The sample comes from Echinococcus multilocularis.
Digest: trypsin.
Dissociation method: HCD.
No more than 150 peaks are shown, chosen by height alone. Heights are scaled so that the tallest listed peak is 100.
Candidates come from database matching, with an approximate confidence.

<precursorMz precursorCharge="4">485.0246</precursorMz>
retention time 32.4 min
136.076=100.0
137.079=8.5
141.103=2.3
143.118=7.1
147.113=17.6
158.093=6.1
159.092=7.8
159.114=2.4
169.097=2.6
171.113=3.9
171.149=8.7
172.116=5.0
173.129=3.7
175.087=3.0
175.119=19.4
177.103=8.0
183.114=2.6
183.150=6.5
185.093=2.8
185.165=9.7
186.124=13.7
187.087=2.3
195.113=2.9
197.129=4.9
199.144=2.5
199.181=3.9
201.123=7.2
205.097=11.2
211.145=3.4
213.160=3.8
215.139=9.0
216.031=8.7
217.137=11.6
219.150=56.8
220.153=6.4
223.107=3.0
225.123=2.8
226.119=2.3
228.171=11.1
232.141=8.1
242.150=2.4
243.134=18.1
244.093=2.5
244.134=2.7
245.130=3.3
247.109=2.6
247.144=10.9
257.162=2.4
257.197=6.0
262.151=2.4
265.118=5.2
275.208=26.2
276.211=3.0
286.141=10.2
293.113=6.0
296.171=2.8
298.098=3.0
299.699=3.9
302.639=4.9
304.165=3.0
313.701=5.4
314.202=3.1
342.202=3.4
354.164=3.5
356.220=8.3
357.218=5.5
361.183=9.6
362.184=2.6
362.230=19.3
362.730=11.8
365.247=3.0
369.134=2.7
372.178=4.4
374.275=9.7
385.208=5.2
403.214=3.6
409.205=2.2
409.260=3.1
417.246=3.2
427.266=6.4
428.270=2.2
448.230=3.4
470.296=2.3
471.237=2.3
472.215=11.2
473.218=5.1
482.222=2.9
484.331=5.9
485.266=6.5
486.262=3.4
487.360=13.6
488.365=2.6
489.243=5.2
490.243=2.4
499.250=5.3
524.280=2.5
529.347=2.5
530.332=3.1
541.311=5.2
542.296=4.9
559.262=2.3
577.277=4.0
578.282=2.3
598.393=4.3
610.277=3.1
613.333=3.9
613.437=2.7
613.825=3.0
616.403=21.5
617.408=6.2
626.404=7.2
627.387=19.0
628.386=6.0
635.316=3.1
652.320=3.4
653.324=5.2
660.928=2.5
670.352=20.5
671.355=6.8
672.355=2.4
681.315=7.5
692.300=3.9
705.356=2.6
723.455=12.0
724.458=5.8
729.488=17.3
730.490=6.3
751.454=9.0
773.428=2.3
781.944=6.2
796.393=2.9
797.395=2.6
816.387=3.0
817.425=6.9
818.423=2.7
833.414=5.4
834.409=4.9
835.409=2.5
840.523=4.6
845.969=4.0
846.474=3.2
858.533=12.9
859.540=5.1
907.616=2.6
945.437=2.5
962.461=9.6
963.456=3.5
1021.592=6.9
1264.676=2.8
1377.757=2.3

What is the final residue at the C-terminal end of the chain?
Lysine (K)

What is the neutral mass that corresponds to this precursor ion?
The m/z less the proton mass (1.00728), all multiplied by 4, is 1936.069 Da.

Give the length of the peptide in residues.
Residues: 17.

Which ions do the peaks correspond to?
y1 +K at 147.11, y2 +K at 275.21, y3 +V at 374.28, y4 +L at 487.36, y5 +E at 616.40, y6 +I at 729.49, y6++ at 365.25, y7 +E at 858.53, y8 +Y at 1021.59, y10 +NE at 1264.68, y11 +L at 1377.76, y13++ +GK at 781.94, y15++ +GA at 845.97, b2 +VF at 247.14, b3 +G at 304.17, y2-H2O at 257.20, y5-H2O at 598.39, y5-H2O++ at 299.70, y7-H2O at 840.52, y13-NH3++ at 773.43, a2 at 219.15, int(AGK) at 257.16, int(ELV) at 342.20, int(EIE-H2O) at 354.16, int(IEL) at 356.22, int(EIE) at 372.18, int(ELVK) at 470.30, immonium Y at 136.08, immonium Y M+1 at 137.08, a2 M+1 at 220.15, y2 M+1 at 276.21, y4 M+1 at 488.37, y5 M+1 at 617.41, y6 M+1 at 730.49, y15++ M+1 at 846.47, y7 M+1 at 859.54

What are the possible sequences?
VFGAGKLNEYEIELVKK
Reliability: confident

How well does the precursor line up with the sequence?
The calculated m/z is 485.0240, so the error is +1.2 ppm.

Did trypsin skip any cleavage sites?
Uncut after K6 and K16; total 2.

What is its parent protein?
Malate dehydrogenase (EmuJ_001185000, A0A068Y0L2), residues 303 to 319.

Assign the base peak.
The annotation at m/z 136.076 is immonium Y, which stands for the immonium ion of tyrosine.